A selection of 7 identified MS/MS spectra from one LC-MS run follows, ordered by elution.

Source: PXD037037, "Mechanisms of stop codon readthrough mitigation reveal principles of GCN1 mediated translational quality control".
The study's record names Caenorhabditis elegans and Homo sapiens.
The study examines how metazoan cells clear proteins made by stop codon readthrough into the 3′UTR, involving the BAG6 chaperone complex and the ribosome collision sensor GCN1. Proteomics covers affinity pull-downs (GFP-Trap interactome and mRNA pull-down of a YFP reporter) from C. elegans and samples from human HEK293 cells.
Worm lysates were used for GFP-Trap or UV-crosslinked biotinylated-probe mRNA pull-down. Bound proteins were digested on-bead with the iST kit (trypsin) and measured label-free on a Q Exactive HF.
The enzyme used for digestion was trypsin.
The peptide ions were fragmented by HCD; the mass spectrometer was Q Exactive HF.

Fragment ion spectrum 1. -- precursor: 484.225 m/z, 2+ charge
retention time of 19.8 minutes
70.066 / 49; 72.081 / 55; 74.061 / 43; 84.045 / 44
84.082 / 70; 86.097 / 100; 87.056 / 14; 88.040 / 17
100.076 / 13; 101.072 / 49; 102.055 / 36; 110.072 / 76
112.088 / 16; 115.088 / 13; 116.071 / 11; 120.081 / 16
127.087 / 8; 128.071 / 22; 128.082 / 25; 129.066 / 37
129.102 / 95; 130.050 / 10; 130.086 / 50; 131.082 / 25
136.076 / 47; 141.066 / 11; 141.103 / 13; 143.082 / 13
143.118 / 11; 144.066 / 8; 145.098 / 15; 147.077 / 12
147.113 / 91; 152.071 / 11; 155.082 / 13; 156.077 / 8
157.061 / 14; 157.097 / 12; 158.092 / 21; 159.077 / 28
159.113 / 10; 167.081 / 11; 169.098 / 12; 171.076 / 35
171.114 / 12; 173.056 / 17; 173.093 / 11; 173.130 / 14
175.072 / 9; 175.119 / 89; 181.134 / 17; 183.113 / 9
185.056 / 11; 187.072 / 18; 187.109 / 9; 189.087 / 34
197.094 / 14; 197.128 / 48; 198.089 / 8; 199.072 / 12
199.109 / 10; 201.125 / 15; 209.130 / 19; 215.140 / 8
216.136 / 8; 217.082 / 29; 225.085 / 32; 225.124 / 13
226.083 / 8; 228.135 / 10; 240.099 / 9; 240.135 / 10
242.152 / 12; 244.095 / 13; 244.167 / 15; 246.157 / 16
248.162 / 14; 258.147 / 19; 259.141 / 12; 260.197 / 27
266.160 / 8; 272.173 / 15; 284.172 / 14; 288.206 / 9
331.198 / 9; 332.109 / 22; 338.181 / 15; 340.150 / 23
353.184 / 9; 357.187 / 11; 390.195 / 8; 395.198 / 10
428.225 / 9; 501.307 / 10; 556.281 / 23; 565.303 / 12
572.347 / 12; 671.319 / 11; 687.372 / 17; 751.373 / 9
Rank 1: TDDAGLM(ox)TK
Certainty: confident, 99%
Modified residues: oxidation on M7; Calculated mass: 966.4328 Da; From protein: Neuferricin homolog (tag-131, Q9XXA7); Protein positions: 8-16; Measured neutral mass: 966.435 Da
Peaks accounted for:
147.113,y1
248.162,y2
395.198,y3
565.303,y5
751.373,y7
217.082,b2
332.109,b3
129.102,y1-H2O
130.086,y1-NH3
331.198,y3-CH4SO
501.307,y5-CH4SO
687.372,y7-CH4SO
199.072,b2-H2O
74.061,a1
189.087,a2
84.082,immonium K-NH3
86.097,immonium L/I
88.040,immonium D

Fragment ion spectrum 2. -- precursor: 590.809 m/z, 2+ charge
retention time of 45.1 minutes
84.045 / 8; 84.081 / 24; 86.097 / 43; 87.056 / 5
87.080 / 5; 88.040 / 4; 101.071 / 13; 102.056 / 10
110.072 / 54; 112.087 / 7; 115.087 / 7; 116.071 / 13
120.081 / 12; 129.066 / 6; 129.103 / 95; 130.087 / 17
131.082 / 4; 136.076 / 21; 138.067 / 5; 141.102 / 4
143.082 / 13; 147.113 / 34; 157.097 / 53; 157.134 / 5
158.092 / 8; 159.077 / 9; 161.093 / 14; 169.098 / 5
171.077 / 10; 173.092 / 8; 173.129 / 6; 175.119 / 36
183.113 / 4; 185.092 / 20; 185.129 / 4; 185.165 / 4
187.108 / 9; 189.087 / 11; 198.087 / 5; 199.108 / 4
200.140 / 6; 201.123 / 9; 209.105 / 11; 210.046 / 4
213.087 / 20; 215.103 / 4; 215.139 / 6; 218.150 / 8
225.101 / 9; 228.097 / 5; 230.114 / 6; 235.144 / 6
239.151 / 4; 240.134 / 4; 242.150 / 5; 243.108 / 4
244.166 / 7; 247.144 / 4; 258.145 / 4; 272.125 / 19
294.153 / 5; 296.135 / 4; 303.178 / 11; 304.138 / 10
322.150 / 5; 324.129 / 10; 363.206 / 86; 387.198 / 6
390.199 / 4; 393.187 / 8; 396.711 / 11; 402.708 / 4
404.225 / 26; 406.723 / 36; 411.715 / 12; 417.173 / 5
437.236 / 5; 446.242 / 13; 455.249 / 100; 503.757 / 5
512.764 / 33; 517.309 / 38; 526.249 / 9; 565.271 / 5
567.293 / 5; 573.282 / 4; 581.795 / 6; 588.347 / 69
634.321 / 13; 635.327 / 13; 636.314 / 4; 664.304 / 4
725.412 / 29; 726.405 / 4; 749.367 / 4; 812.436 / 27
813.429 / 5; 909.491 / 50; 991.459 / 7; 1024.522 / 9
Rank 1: GVDPSHAITGAR
Certainty: confident, 99%
Modified residues: none; Calculated mass: 1179.5996 Da; From protein: Dihydrolipoyllysine-residue succinyltransferase component of 2-oxoglutarate dehydrogenase complex, mitochondrial (dlst-1, O45148); Protein positions: 221-232; Measured neutral mass: 1179.603 Da
Peaks accounted for:
175.119,y1
303.178,y3
404.225,y4
517.309,y5
588.347,y6
725.412,y7
363.206,y7²⁺
812.436,y8
406.723,y8²⁺
909.491,y9
455.249,y9²⁺
1024.522,y10
512.764,y10²⁺
157.097,b2
272.125,b3
664.304,b7
503.757,b11²⁺
158.092,y1-NH3
387.198,y4-NH3
446.242,y9-H2O²⁺
129.103,a2
636.314,a7
101.071,int GA-CO
129.066,int GA
131.082,int TG-CO
157.134,int AI-CO
159.077,int TG
185.092,int PS
185.129,int AI
187.108,int VD-CO
209.105,int HA
213.087,int DP
215.103,int VD
215.139,int IT
230.114,int TGA
296.135,int SHA
304.138,int PSH-H2O
322.150,int PSH
393.187,int PSHA
86.097,immonium L/I
88.040,immonium D
110.072,immonium H
112.087,immonium R-NH3

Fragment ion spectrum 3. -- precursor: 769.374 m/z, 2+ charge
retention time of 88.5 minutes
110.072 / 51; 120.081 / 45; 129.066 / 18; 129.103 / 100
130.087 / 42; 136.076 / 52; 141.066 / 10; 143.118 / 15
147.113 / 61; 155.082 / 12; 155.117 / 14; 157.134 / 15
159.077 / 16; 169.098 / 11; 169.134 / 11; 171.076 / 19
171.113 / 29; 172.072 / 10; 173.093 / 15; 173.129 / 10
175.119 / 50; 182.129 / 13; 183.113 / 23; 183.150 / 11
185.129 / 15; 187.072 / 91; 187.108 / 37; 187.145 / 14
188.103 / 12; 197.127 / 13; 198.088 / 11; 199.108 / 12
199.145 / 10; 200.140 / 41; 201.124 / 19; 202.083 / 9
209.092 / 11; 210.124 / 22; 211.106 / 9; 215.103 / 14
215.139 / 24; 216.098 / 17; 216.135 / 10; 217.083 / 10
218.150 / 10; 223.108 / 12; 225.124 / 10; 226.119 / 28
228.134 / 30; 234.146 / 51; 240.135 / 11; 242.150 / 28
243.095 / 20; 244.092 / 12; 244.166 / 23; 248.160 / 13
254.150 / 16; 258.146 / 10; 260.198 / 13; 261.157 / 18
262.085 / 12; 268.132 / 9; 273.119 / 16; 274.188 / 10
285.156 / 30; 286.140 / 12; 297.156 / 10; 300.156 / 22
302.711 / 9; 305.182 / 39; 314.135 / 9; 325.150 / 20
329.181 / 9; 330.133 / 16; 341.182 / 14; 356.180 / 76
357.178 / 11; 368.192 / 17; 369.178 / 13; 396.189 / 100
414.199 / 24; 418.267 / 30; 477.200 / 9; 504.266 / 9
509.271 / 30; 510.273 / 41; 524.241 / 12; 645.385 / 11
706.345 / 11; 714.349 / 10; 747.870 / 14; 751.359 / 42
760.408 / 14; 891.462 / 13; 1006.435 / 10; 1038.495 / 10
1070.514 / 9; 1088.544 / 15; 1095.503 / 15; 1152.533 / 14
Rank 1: IGNTGGM(ox)MDNILASK
Certainty: fairly confident, 95%
Alternative assignments: IGNTGGMM(ox)DNILASK - doubtful, 5%
Modified residues: oxidation on M7; Calculated mass: 1536.7276 Da; Measured neutral mass: 1536.733 Da
Peaks accounted for (top candidate):
147.113,y1
234.146,y2
305.182,y3
418.267,y4
645.385,y6
760.408,y7
891.462,y8
1038.495,y9
1095.503,y10
1152.533,y11
171.113,b2
285.156,b3
129.103,y1-H2O
130.087,y1-NH3
216.135,y2-H2O
1088.544,y11-CH4SO
268.132,b3-NH3
368.192,b4-H2O
369.178,b4-NH3
143.118,a2

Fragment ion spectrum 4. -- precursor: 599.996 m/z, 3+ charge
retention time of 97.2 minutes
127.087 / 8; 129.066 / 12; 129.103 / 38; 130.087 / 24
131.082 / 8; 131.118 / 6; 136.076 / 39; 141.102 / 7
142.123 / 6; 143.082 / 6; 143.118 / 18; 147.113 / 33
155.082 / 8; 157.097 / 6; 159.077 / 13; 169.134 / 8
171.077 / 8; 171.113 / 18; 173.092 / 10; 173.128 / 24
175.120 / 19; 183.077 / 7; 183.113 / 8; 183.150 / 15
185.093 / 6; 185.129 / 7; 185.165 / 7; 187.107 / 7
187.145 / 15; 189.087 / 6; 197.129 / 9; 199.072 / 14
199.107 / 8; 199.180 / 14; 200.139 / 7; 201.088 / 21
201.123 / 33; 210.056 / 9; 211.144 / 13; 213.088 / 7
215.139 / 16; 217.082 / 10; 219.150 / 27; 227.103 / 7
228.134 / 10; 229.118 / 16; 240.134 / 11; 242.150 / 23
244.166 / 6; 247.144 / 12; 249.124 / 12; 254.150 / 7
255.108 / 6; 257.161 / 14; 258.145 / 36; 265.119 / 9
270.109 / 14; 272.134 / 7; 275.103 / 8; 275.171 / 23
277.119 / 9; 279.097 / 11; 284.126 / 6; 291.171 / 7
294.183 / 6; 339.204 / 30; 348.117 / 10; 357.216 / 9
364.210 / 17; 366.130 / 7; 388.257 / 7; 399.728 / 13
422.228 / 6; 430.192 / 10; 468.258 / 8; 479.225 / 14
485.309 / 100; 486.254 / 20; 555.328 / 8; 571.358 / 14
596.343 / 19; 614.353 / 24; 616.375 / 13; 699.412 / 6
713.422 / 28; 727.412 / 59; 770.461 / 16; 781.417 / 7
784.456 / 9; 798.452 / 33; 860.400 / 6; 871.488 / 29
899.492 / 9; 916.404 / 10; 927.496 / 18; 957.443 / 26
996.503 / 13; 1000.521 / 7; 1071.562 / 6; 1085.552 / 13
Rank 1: DRITLQAESAVEPLQK
Certainty: confident, 99%
Modified residues: none; Calculated mass: 1796.9632 Da; From protein: Uncharacterized protein B0416.5 (B0416.5, Q11073); Protein positions: 491-506; Measured neutral mass: 1796.966 Da
Peaks accounted for:
147.113,y1
275.171,y2
388.257,y3
485.309,y4
614.353,y5
713.422,y6
357.216,y6²⁺
784.456,y7
871.488,y8
1000.521,y9
1071.562,y10
272.134,b2
727.412,b6
364.210,b6²⁺
798.452,b7
399.728,b7²⁺
927.496,b8
1085.552,b10
129.103,y1-H2O
130.087,y1-NH3
257.161,y2-H2O
258.145,y2-NH3
596.343,y5-H2O
255.108,b2-NH3
468.258,b4-H2O
291.171,b5-H2O²⁺
781.417,b7-NH3
996.503,b9-H2O
699.412,a6
899.492,parent²⁺
339.204,int PLQ

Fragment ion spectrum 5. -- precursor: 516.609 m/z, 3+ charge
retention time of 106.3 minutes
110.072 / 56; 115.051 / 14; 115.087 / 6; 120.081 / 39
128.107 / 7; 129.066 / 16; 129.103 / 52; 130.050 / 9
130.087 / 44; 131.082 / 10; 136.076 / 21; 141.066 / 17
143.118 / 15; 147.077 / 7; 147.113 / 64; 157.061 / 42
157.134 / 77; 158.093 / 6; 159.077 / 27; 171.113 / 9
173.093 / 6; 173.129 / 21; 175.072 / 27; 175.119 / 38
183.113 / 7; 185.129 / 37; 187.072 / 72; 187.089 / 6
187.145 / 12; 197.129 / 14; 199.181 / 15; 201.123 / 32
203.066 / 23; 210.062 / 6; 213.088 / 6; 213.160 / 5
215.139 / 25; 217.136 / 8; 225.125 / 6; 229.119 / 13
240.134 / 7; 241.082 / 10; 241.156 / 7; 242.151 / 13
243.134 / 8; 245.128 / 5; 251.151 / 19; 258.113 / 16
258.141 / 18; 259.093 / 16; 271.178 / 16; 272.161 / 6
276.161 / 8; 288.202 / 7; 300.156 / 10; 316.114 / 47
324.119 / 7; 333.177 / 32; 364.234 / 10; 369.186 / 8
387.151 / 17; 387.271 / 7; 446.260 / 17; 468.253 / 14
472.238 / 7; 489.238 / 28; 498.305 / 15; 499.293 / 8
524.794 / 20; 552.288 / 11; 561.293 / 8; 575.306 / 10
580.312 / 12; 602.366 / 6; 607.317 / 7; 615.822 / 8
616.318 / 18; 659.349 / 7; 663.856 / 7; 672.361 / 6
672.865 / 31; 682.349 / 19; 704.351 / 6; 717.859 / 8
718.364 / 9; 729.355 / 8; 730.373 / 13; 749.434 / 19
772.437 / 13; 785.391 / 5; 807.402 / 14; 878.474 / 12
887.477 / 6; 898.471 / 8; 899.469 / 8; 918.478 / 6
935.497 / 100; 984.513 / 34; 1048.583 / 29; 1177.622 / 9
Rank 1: LAGEEIGEFIRGEK
Certainty: confident, 98%
Modified residues: none; Calculated mass: 1546.7991 Da; From protein: Fatty acid 2-hydroxylase (fath-1, Q9XVS0); Protein positions: 39-52; Measured neutral mass: 1546.805 Da
Peaks accounted for:
147.113,y1
333.177,y3
602.366,y5
749.434,y6
878.474,y7
935.497,y8
468.253,y8²⁺
1048.583,y9
524.794,y9²⁺
1177.622,y10
682.349,y12²⁺
717.859,y13²⁺
185.129,b2
242.151,b3
129.103,y1-H2O
130.087,y1-NH3
918.478,y8-NH3
580.312,y10-H2O²⁺
157.134,a2
300.156,int EIG
316.114,int GEE
387.151,int AGEE
120.081,immonium F
718.364,y13²⁺ iso1

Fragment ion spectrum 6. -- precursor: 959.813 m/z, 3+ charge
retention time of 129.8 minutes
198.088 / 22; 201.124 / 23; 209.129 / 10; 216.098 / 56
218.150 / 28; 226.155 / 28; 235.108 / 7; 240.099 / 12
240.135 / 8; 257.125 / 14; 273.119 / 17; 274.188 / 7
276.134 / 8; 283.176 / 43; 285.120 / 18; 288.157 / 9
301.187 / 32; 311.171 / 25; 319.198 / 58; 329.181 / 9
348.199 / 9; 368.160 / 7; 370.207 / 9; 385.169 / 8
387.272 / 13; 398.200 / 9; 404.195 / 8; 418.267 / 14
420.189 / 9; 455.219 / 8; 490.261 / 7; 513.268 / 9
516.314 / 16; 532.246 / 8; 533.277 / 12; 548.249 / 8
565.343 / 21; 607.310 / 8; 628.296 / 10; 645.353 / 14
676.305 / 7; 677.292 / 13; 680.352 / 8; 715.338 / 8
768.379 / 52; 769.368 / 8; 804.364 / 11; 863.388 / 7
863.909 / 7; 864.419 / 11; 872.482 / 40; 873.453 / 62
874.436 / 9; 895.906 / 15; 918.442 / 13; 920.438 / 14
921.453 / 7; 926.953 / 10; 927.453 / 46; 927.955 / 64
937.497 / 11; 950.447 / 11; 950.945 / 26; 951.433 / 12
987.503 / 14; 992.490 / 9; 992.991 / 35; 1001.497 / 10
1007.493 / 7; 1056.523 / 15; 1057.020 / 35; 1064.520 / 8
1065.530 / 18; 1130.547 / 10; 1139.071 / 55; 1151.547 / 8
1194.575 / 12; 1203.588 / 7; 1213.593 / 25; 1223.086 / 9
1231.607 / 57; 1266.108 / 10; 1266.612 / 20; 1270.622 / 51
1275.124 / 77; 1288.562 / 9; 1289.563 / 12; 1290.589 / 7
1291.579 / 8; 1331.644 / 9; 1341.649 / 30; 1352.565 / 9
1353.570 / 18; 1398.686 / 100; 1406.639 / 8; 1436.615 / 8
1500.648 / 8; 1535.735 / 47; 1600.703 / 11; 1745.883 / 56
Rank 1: AGSISGQFQQQPLHGAGPEDNLEELVR
Certainty: confident, 99%
Modified residues: none; Calculated mass: 2876.4053 Da; From protein: AO13 ankyrin (unc-44, Q17343); Protein positions: 937-963; Measured neutral mass: 2876.417 Da
Peaks accounted for:
274.188,y2
387.272,y3
516.314,y4
645.353,y5
872.482,y7
987.503,y8
1213.593,y10
607.310,y10²⁺
1270.622,y11
1341.649,y12
1398.686,y13
1535.735,y14
768.379,y14²⁺
1745.883,y16
873.453,y16²⁺
1001.497,y18²⁺
1065.530,y19²⁺
1139.071,y20²⁺
1231.607,y22²⁺
1275.124,y23²⁺
1331.644,y24²⁺
216.098,b3
329.181,b4
992.490,y18-H2O²⁺
992.991,y18-NH3²⁺
1056.523,y19-H2O²⁺
1057.020,y19-NH3²⁺
1130.547,y20-NH3²⁺
1194.575,y21-NH3²⁺
1223.086,y22-NH3²⁺
1266.108,y23-H2O²⁺
1266.612,y23-NH3²⁺
198.088,b3-H2O
311.171,b4-H2O
398.200,b5-H2O
455.219,b6-H2O
301.187,a4
201.124,int SI
257.125,int QQ
273.119,int SGQ
276.134,int QF
288.157,int SIS
404.195,int QFQ
420.189,int SGQF
Probable second peptide in the scan: KPTADDSM(ox)DFLDFVTAK (2+, m/z 958.95): y2 218.150, b2 226.155, y3 319.198, y4 418.267, b5 513.268, b6 628.296, b12 1352.565

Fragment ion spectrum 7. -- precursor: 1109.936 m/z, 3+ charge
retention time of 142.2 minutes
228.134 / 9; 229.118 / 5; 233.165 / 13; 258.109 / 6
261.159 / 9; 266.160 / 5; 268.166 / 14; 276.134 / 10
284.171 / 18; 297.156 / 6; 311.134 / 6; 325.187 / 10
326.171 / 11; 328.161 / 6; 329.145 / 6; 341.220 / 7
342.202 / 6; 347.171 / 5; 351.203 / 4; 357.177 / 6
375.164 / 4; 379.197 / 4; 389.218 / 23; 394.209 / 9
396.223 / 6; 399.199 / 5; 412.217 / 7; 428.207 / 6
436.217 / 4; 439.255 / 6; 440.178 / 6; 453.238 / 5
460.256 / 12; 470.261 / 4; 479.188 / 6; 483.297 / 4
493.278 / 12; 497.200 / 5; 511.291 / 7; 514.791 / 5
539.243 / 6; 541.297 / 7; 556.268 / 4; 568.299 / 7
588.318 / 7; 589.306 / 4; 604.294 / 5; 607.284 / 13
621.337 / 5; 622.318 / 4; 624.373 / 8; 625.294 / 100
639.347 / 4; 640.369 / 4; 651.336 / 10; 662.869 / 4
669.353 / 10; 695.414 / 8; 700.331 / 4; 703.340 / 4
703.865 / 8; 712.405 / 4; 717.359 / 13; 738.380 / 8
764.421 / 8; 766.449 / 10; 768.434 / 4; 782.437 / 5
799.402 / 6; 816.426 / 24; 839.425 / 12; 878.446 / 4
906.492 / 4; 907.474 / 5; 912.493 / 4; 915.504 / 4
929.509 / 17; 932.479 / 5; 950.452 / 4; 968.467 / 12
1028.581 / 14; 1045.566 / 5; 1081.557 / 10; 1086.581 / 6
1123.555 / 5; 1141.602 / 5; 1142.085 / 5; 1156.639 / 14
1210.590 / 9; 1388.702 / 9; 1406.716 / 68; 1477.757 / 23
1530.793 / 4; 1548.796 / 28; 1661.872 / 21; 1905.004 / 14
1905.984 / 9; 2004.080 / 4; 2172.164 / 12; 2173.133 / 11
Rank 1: LFQAQEVIVQPAVGSVIAAPVEIETIPEDHK
Certainty: confident, 99%
Modified residues: none; Calculated mass: 3326.7762 Da; From protein: SH3 domain-containing protein (CELE_F49E2.2, A6ZJ46); Protein positions: 243-273; Measured neutral mass: 3326.786 Da
Peaks accounted for:
284.171,y2
399.199,y3
625.294,y5
738.380,y6
839.425,y7
968.467,y8
1081.557,y9
1210.590,y10
1406.716,y12
703.865,y12²⁺
1477.757,y13
1548.796,y14
1661.872,y15
1905.004,y18
2004.080,y19
2172.164,y21
1086.581,y21²⁺
261.159,b2
389.218,b3
460.256,b4
588.318,b5
717.359,b6
816.426,b7
929.509,b8
1028.581,b9
1156.639,b10
266.160,y2-H2O
607.284,y5-H2O
950.452,y8-H2O
1388.702,y12-H2O
1530.793,y14-H2O
1141.602,y22-H2O²⁺
1142.085,y22-NH3²⁺
700.331,b6-NH3
799.402,b7-NH3
912.493,b8-NH3
233.165,a2
228.134,int VQ
229.118,int EV
258.109,int QE
268.166,int PAV
276.134,int FQ
297.156,int QPA
311.134,int AQE-H2O
325.187,int VQP
326.171,int PVE
328.161,int QAQ
329.145,int AQE
341.220,int IVQ
342.202,int EVI
347.171,int FQA
357.177,int QEV
396.223,int VQPA
412.217,int PAVGS
439.255,int PVEI
470.261,int QEVI
479.188,int PEDH
511.291,int PAVGSV
568.299,int PVEIE